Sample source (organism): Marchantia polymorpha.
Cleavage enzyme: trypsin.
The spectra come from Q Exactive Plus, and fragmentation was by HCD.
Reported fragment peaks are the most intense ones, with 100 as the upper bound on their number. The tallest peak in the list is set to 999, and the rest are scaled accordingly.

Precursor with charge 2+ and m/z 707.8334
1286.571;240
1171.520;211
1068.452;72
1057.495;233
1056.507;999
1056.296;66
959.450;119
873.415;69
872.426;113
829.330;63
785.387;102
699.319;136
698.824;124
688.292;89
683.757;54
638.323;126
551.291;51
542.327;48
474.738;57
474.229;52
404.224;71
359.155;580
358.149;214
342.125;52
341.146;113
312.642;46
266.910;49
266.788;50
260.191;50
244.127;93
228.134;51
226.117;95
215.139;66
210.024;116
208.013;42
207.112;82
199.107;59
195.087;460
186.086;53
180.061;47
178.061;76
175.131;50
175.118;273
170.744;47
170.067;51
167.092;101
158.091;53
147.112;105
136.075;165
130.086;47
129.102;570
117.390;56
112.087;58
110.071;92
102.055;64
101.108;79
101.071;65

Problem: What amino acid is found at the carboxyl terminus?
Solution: Arginine, i.e. R.

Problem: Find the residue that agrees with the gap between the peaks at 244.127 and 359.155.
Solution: Spacing 115.028 -> aspartate (D), residue mass 115.027.

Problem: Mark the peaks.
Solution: 175.118 (y1 +R), 404.224 (y3 +TQ), 551.291 (y4 +F), 638.323 (y5 +S), 785.387 (y6 +F), 872.426 (y7 +S), 959.450 (y8 +S), 1056.507 (y9 +P), 1171.520 (y10 +D), 1286.571 (y11 +D), 244.127 (b2 +KD), 359.155 (b3 +D), 158.091 (y1-NH3), 226.117 (b2-H2O), 341.146 (b3-H2O), 342.125 (b3-NH3), 101.108 (a1), 698.824 (precursor-H2O++), 699.319 (precursor-NH3++), 101.071 (imm Q), 112.087 (imm R-NH3)

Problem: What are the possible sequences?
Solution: KDDPSSFSFTQR
Confidence: secure

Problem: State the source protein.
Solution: Protein transport protein SEC23 (Mp_7g12190, A0AAF6BYP1), residues 567 to 578.

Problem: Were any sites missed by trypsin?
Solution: Missed cleavages: 1; C-terminal to K1.